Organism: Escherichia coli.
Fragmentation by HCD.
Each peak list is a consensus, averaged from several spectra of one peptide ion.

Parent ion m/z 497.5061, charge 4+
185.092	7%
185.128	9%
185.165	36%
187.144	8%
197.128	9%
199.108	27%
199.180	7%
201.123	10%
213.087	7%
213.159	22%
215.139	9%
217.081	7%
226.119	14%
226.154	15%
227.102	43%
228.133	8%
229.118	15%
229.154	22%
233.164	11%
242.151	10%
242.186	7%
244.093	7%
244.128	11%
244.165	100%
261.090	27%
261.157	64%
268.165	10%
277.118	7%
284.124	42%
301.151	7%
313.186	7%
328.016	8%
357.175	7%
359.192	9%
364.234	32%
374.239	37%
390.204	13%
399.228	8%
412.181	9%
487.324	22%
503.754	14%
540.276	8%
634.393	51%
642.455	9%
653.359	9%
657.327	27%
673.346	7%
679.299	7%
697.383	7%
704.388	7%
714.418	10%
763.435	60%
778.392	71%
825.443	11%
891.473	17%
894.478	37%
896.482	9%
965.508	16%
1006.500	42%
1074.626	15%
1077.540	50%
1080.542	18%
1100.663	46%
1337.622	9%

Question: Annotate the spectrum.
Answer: y2 +NK (261.157), y3 +I (374.239), y4 +L (487.324), y4++ (244.165), y5 +F (634.393), y6 +E (763.435), b3 +IIH (364.234), b7 (778.392), b8 +I (891.473), b9 +D (1006.500), b9++ (503.754), b10 +A (1077.540), y2-NH3 (244.128), a2 (199.180), internal-ID-CO (201.123), internal-IN (228.133), internal-ID (229.118), internal-EF (277.118), internal-EFL (390.204)

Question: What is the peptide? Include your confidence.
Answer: IIHPMGEIDAM[+15.9949]EFLINK
Confidence: confident, 98%

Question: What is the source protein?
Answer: Transcription termination factor Rho (rho, P0AG30), residues 386 to 402.

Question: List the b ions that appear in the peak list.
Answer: b3, b7, b8, b9 and b10.

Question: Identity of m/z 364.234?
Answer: The peak at m/z 364.234 belongs to b3, i.e. the first 3 residues (IIH), charge 1+.

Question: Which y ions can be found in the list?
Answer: y2, y3, y4, y5 and y6.